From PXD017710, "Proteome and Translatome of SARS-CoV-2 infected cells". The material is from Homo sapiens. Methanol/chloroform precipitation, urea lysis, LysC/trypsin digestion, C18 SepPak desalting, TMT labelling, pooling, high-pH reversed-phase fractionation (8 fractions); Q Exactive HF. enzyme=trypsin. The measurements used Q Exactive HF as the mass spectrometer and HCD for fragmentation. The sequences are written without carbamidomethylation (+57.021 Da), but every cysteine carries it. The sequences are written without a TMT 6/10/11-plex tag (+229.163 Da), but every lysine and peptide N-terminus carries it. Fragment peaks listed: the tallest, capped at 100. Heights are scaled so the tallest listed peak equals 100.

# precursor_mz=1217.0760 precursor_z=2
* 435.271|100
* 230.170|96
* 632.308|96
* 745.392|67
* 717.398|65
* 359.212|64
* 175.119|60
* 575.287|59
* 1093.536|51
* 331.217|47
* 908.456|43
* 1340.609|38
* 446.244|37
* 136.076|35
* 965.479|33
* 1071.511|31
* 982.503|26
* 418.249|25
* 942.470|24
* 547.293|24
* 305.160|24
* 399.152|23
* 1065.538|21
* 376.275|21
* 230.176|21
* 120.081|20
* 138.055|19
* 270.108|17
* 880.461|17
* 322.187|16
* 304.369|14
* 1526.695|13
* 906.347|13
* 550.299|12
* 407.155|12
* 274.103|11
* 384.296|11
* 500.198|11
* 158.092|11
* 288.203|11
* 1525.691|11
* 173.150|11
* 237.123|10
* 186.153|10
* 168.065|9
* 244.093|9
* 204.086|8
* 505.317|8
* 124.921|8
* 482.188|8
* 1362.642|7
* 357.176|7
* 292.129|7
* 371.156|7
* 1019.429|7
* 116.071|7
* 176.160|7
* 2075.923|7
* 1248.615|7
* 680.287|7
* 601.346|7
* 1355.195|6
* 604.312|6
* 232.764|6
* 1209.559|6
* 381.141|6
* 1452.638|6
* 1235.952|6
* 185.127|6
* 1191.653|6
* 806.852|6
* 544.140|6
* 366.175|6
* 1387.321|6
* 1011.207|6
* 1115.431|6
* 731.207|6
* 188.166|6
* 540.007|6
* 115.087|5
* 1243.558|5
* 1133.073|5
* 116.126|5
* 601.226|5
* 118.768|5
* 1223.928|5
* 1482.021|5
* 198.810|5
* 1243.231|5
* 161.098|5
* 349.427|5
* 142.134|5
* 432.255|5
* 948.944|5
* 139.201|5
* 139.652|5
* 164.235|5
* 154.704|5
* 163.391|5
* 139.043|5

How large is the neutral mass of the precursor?
M = (m/z − 1.00728) × 2 = 2432.137 Da.

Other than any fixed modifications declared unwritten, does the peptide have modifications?
No.

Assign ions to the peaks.
120.08  imm(F)
136.08  imm(Y)
158.09  y1-NH3
175.12  y1
230.17  intact tag
244.09  int QD
270.11  int PGD
274.10  int SEG
292.13  int YQ
305.16  y2-NH3
322.19  y2
331.22  a1
357.18  int QDI
359.21  b1
399.15  int PGDE
407.16  int YQD
418.25  a2
435.27  y3
446.24  b2
500.20  int PGDET
547.29  a3
550.30  y4
575.29  b3
604.31  a4
632.31  b4
717.40  a5
745.39  b5
880.46  a6
908.46  b6
942.47  y7
965.48  b7
1065.54  a8
1071.51  y8
1093.54  b8
1243.56  y10
1340.61  y11
1362.64  b11
1525.69  y13
1526.70  y13 iso1

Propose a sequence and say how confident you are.
1) ESEGLYGQPGDETYQDIFR [firm]

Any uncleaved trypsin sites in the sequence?
No missed cleavages.

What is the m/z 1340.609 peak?
m/z 1340.609 is y11: the last 11 residues (PGDETYQDIFR), charge 1+.